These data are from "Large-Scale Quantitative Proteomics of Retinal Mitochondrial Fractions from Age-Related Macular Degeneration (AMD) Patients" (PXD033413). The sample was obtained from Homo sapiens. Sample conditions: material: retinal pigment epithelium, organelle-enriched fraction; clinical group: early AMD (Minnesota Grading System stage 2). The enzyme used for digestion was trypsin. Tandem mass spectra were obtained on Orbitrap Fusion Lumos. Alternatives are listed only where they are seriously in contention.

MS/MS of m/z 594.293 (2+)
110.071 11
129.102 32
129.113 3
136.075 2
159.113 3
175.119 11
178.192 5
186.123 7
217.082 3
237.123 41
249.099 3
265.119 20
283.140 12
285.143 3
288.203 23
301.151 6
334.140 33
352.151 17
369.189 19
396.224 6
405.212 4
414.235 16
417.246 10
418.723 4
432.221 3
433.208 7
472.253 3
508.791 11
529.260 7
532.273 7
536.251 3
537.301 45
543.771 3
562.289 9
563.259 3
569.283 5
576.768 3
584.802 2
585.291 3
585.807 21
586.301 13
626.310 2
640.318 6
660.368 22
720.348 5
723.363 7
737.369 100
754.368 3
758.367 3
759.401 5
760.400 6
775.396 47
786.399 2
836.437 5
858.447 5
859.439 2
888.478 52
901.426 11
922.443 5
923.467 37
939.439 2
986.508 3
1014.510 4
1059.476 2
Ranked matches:
- TYSVPAHQER | 0.99
Modifications: none
Molecular formula: C51H78N16O17
Theoretical neutral mass: 1186.5731 Da
Matched intensity: 43%
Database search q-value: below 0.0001
Protein's organism: Homo sapiens
Residues whose order the peaks leave open: Q8-E9
Peak identities: [(737.37, "y6+"), (237.12, "a2+"), (923.47, "y8+"), (334.14, "b3-H2O+"), (265.12, "b2+"), (369.19, "y6++"), (352.15, "b3+"), (110.07, "imm. H"), (175.12, "y1+"), (433.21, "b4-H2O+"), (640.32, "y5+"), (569.28, "y4+"), (836.44, "y7+"), (720.35, "y6-NH3+"), (418.72, "y7++"), (432.22, "y3+"), (129.11, "imm. R"), (563.26, "int PAHQE"), (543.77, "y9++"), (585.29, "parent-H2O++"), (136.08, "imm. Y")]
Probable co-eluting peptide: DGKLDKDEIR, charge 2, m/z 594.81; its peaks: y2+ 288.20, b3+ 301.15, b4+ 414.24, y3+ 417.25, b5+ 529.26, y4+ 532.27, y5+ 660.37, y6+ 775.40, y7+ 888.48, b8+ 901.43, b9+ 1014.51